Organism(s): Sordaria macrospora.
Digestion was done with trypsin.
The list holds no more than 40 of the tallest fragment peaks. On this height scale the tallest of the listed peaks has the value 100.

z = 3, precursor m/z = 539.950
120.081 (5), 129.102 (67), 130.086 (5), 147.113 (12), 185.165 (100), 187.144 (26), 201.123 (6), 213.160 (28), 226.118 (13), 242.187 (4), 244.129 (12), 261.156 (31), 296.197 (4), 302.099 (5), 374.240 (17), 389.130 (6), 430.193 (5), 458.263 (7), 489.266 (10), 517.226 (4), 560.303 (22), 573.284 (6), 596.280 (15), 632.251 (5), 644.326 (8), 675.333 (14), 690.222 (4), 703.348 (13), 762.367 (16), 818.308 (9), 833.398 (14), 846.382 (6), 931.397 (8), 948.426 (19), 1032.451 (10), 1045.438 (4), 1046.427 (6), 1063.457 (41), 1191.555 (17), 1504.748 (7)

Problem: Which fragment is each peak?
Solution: 147.113 y1 +K | 261.156 y2 +N | 374.240 y3 +I | 489.266 y4 +D | 560.303 y5 +A | 675.333 y6 +D | 762.367 y7 +S | 833.398 y8 +A | 948.426 y9 +D | 1063.457 y10 +D | 1191.555 y11 +K | 596.280 y11++ | 703.348 y13++ +TL | 1504.748 y14 +V | 213.160 b2 +IV | 129.102 y1-H2O | 130.086 y1-NH3 | 244.129 y2-NH3 | 931.397 y9-NH3 | 1045.438 y10-H2O | 1046.427 y10-NH3 | 296.197 b3-H2O | 185.165 a2 | 201.123 internal VT | 242.187 internal LK | 302.099 internal DDA | 389.130 internal DDAS | 430.193 internal KDDA | 458.263 internal TLKD

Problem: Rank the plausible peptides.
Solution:
* IVTLKDDASDADINK	secure

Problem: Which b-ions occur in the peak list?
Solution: b2.

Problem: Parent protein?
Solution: Protein-serine/threonine kinase (SMACR_01802, A0A8S9A082), residues 5 to 19.

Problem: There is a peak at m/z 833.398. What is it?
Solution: The peak at m/z 833.398 is the ion y8, which here means the last 8 residues (ASDADINK), charge 1+.